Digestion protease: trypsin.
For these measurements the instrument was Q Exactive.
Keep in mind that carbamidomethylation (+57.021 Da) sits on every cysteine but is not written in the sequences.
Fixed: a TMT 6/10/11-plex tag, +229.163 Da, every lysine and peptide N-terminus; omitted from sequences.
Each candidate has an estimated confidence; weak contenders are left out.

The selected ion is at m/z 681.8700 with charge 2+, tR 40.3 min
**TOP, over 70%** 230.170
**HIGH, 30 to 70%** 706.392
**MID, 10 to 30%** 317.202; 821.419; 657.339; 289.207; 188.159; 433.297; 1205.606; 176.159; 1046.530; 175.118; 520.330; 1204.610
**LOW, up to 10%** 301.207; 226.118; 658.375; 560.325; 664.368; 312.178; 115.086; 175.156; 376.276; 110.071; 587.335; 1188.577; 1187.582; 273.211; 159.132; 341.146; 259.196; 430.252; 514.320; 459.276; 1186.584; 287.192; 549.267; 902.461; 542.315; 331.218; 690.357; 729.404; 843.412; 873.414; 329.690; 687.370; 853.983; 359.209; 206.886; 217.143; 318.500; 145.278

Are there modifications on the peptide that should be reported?
Yes (deamidation on N4).

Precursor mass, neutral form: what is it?
Result 1361.725 Da; calc: (m/z − 1.00728) × 2.

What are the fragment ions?
230.170 (cleaved tag), 706.392 (y5), 317.202 (b1), 821.419 (y6), 657.339 (b4), 289.207 (a1), 433.297 (y2), 1046.530 (y8), 520.330 (y3), 376.276 (y1), 341.146 (internal-PQN(+0.98)), 514.320 (a3), 542.315 (b3)

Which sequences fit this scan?
SPQN(+0.98)GESGK, probability 0.99

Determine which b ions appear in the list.
b1, b3 and b4.

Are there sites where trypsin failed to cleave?
Zero missed sites.

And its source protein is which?
Double-stranded RNA-binding protein Staufen homolog 2 (STAU2, Q9NUL3), residues 188 to 196.

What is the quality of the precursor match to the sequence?
theoretical_mz=681.8669; error=+4.5 ppm.